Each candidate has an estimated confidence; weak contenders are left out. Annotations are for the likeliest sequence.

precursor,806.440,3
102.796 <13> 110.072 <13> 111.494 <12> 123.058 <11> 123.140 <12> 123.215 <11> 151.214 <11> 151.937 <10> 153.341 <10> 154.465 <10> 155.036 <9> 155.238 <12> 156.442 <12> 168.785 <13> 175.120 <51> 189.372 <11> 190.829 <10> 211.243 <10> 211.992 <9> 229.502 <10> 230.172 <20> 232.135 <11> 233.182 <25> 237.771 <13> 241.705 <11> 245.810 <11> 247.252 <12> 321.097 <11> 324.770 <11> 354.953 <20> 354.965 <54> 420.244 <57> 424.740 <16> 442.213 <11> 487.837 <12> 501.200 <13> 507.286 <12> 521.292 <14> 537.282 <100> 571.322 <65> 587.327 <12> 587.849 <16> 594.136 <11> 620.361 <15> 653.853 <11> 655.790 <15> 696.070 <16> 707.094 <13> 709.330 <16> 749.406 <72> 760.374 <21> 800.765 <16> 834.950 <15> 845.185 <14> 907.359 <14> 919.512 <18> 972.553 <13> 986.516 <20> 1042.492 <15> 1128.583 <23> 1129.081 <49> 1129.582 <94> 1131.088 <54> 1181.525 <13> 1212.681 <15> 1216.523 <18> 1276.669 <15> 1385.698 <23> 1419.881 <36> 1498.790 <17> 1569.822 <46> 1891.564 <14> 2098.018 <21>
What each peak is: y1+ at 175.120, y4+ at 537.282, y6+ at 709.330, y7++ at 571.322, y9+ at 1385.698, y10+ at 1498.790, y11+ at 1569.822, y12++ at 834.950, b1+ at 420.244, b2+ at 521.292, b3+ at 620.361, b4+ at 749.406, b6+ at 919.512, b9+ at 1276.669, p-NH3+++ at 800.765
Proposed peptide: [TMTpro]-DTVEVALEDK[TMTpro]GDNTFR
ID confidence: confident
Formula: C92[13C]14H171N23[15N]4O36; Bond coverage: 11 of 15; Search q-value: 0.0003; Source protein: Filamin-C (Flnc, Q8VHX6); Protein positions: 423-438; Measured neutral mass: 2416.298 Da; Order not fixed by the main ion series: E8-D9, G11-D12, N13-F15

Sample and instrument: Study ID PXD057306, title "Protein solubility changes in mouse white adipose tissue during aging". The sample comes from Mus musculus. Sample conditions: run type: fraction series; material: white adipose tissue; fraction: basic pH reverse phase fraction 19. Digestion enzyme: trypsin. Which instrument and fragmentation? Q Exactive HF and HCD.